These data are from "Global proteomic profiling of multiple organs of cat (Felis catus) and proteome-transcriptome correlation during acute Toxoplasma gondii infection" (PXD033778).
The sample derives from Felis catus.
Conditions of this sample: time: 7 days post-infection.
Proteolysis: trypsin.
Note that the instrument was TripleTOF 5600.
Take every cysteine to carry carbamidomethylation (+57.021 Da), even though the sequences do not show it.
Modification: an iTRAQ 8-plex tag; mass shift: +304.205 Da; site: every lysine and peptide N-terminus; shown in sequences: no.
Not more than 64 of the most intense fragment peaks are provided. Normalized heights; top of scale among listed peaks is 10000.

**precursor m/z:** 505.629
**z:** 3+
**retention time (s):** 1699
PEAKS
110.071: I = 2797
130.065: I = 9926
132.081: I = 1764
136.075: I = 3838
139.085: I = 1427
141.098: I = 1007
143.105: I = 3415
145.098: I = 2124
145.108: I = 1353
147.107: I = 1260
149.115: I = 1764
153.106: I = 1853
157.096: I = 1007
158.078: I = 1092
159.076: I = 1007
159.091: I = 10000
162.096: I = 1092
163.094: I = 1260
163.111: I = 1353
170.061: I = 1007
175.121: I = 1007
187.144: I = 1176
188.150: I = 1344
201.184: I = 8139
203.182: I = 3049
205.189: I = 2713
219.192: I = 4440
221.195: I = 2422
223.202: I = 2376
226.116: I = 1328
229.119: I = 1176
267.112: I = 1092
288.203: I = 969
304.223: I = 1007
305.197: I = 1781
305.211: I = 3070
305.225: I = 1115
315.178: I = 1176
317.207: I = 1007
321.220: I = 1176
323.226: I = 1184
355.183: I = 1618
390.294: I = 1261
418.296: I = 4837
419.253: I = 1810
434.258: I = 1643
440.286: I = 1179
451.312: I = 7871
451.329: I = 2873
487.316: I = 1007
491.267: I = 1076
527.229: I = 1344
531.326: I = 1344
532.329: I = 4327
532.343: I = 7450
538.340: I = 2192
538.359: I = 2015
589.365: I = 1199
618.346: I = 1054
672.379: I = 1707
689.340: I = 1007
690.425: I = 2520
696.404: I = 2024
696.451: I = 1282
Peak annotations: 451.312 -> y1+; 538.359 -> y2+; 418.296 -> b1+; 532.343 -> b2+; 690.425 -> a3+; 159.091 -> imm W; 305.211 -> whole tag
Putative peptide: LNWTGTSK
Conf.: 90%
Modified residues: only the fixed ones; Chemical formula: C54[13C]14H111N17[15N]2O19; Theoretical neutral mass: 1513.8714 Da; Share of listed intensity explained: 26%; Cleavages seen: 4 of 7; Species: Felis catus; Precursor neutral mass: 1513.865 Da